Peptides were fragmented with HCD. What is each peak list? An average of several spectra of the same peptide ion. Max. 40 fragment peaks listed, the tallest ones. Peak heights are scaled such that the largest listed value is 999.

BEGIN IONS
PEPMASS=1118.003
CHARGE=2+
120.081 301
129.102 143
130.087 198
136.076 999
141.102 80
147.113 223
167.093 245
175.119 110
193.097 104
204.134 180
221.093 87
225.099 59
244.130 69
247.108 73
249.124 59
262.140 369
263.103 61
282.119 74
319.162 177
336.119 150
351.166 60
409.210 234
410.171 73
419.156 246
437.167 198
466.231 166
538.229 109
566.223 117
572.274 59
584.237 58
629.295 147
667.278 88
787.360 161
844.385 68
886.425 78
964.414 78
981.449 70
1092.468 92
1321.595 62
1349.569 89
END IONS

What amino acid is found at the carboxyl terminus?
Lysine, K.

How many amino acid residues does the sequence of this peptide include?
19 amino acid residues.

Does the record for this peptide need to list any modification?
Yes. Mods: carbamidomethylation on H8.

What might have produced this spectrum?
{"DGYTFVSH(cam)QQEVGTGYFDK": "almost certain, 99%"}

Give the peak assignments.
120.081 F immonium
129.102 y1-H2O
130.087 y1-NH3
136.076 Y immonium
147.113 y1
193.097 int GY-CO
221.093 int GY
244.130 y2-H2O
249.124 int TF
262.140 y2
263.103 int FD
282.119 int SH(cam)
336.119 b3
409.210 y3
419.156 b4-H2O
437.167 b4
538.229 b9-NH3(2+)
566.223 b5-H2O
572.274 y4
584.237 b5
629.295 y5
787.360 y7
886.425 y8
964.414 b8
1092.468 b9
1321.595 a11
1349.569 b11

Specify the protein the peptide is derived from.
Isocitrate lyase (aceA, P0A9G6), residues 392 to 410.

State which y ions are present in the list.
y1, y2, y3, y4, y5, y7 and y8.

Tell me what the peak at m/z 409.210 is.
The peak at m/z 409.210 is assigned to y3, which represents the last 3 residues (FDK), charge 1+.